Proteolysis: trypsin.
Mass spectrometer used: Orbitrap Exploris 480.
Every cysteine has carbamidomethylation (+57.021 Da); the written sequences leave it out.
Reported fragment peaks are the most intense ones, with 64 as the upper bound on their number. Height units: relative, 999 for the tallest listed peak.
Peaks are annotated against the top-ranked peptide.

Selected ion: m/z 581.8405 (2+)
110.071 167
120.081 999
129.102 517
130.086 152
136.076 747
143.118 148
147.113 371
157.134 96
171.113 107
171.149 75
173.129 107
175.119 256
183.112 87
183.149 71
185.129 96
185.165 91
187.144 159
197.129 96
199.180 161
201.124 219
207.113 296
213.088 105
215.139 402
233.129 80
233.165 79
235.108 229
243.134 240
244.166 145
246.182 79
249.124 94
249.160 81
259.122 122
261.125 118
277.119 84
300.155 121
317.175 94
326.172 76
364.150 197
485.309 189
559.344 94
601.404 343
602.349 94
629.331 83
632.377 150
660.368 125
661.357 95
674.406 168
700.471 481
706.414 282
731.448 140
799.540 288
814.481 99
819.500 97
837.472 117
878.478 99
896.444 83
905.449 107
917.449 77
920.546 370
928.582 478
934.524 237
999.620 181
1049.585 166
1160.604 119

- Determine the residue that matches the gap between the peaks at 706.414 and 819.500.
  The peaks are 113.086 apart, matching leucine or isoleucine (L/I) with residue mass 113.084.

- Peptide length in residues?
  Residue count: 10.

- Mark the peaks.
  147.113 y1 +K | 559.344 y5 | 706.414 y6 +F | 819.500 y7 +L | 920.546 y8 +T | 1049.585 y9 +E | 243.134 b2 +IE | 129.102 y1-H2O | 130.086 y1-NH3 | 326.172 b3-H2O | 215.139 a2 | 300.155 int(IDA) | 120.081 imm. F

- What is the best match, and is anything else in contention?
  * IETLFIDALK, 99%